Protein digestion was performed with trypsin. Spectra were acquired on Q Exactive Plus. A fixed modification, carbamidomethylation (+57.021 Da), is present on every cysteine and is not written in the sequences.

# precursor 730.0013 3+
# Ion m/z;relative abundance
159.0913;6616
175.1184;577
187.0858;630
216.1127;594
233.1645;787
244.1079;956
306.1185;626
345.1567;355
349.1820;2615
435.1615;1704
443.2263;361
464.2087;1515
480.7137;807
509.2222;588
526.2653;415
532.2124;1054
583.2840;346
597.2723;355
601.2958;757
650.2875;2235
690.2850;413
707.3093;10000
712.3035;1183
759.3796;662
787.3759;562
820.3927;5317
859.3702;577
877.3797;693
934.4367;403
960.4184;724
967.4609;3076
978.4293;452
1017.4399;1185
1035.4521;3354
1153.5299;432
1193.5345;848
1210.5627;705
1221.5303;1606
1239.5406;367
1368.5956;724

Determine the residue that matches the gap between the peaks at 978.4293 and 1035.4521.
The residue mass of glycine (G) is 57.0215, which matches the gap of 57.0228.

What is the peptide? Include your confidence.
[-17.0265]-QGHEPPTFTGWFLGWDSSR
Confidence: near certain
Other contenders: none in contention

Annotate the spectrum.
{"y6": 707.3093, "imm(W)": 159.0913, "y7": 820.3927, "b10": 1035.4521, "y8": 967.4609, "y3": 349.1820, "y5": 650.2875, "b4": 435.1615, "b11": 1221.5303, "y4": 464.2087, "b10-H2O": 1017.4399, "b7-H2O": 712.3035, "b5": 532.2124, "int. GW": 244.1079, "y10-NH3": 1193.5345, "b9-H2O++": 480.7137, "int. PPTFTG": 601.2958, "b12": 1368.5956, "b9-H2O": 960.4184, "y10": 1210.5627, "b8": 877.3797, "b3": 306.1185, "int. GW-CO": 216.1127, "b10-H2O++": 509.2222, "b8-H2O": 859.3702, "y1": 175.1184, "b9": 978.4293, "y9": 1153.5299, "y6-NH3": 690.2850, "int. PPTF": 443.2263, "y6-H2O++": 345.1567, "y10-NH3++": 597.2723}

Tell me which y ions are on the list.
y1, y3, y4, y5, y6, y7, y8, y9 and y10.

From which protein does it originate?
Scinderin (Scin, Q60604), residues 696 to 714.